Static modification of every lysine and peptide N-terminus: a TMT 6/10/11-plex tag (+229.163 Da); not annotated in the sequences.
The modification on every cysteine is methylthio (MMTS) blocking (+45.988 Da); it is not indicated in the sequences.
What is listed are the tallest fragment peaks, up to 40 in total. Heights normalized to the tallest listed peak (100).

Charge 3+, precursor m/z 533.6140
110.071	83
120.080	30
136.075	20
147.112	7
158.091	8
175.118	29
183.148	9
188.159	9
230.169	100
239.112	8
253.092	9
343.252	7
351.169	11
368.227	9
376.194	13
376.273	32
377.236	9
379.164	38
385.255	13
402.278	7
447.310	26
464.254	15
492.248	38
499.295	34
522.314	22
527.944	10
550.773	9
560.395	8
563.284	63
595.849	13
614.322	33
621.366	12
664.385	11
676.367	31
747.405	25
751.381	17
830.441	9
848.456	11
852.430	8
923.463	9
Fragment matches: 175.118 is y1 +R, 385.255 is y3 +PL, 499.295 is y4 +N, 614.322 is y5 +D, 751.381 is y6 +H, 376.194 is y6++, 852.430 is y7 +T, 923.463 is y8 +A, 379.164 is b1 +C, 492.248 is b2 +L, 563.284 is b3 +A, 676.367 is b4 +L, 747.405 is b5 +A, 848.456 is b6 +T, 550.773 is b8++ +HD, 158.091 is y1-NH3, 368.227 is y3-NH3, 830.441 is b6-H2O, 351.169 is a1, 464.254 is a2, 239.112 is int. TH, 253.092 is int. HD, 110.071 is imm(H), 230.169 is whole tag
Peptide matches:
1) CLALATHDNPLR, probability 99%
PTMs: only the fixed ones
Molecular formula: C65[13C]4H116N19[15N]O19S2
Calculated monoisotopic mass: 1597.8272 Da
Bonds covered: 10 of 11
Observed mass: 1597.820 Da
Order not fixed by the main ion series: P10-L11

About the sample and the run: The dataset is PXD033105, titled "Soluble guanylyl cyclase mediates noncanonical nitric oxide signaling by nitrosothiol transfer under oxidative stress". The study's record names Mus musculus and Rattus norvegicus. The protease used was trypsin. The mass spectrometer used for acquisition was Q Exactive HF.